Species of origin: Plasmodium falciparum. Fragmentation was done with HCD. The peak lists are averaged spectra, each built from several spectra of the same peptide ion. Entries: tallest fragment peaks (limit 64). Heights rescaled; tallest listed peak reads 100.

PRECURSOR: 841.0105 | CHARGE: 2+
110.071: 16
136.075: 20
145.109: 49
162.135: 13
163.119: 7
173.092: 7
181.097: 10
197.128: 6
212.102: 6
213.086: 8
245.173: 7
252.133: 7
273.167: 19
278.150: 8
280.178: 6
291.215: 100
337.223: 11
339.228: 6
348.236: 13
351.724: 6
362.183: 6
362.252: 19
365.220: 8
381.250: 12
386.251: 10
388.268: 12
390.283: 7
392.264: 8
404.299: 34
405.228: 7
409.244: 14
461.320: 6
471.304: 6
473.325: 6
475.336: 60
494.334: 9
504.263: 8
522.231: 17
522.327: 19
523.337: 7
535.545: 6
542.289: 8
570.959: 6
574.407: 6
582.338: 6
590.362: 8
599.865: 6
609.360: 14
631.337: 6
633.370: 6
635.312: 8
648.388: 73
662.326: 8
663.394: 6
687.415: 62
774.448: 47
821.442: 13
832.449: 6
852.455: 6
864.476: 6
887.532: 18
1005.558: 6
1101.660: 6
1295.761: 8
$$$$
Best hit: (+144.10)-QLPPTIISPDAIK(+144.10)
Assignment confidence: high
Residues whose order the peaks leave open: T5-I6
Fragment ions: 291.215 -> y1+ | 404.299 -> y2+ | 475.336 -> y3+ | 590.362 -> y4+ | 687.415 -> y5+ | 774.448 -> y6+ | 887.532 -> y7+ | 1101.660 -> y9+ | 599.865 -> y10++ | 1295.761 -> y11+ | 648.388 -> y11++ | 273.167 -> b1+ | 386.251 -> b2+ | 663.394 -> b5-H2O+ | 245.173 -> a1+ | 213.086 -> int PD | 409.244 -> int LPPT | 522.327 -> int PPTII | 609.360 -> int PPTIIS | 145.109 -> cleaved tag | 523.337 -> int PPTII M+1